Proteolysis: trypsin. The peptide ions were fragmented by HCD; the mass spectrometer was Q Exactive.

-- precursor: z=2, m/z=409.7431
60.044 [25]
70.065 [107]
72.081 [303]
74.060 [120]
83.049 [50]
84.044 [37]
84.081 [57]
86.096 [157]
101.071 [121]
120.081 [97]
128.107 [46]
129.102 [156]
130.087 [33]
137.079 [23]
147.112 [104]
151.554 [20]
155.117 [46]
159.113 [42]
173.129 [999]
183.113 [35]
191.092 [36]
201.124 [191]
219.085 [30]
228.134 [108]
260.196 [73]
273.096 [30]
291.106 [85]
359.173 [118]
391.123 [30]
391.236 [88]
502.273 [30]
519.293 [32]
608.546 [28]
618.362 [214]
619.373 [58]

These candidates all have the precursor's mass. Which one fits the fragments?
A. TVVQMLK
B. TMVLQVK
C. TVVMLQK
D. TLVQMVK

Answer: A
Matched b and y ions by option: 6 for A, 1 for B, 4 for C and 1 for D.

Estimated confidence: high
Labelled peaks: 147.112 y1+, 260.196 y2+, 391.236 y3+, 519.293 y4+, 618.362 y5+, 201.124 b2+, 129.102 y1-H2O+, 130.087 y1-NH3+, 502.273 y4-NH3+, 183.113 b2-H2O+, 74.060 a1+, 173.129 a2+, 228.134 int(VQ), 359.173 int(VQM), 72.081 imm(V), 84.044 imm(Q-NH3), 84.081 imm(K-NH3), 86.096 imm(L/I), 101.071 imm(Q)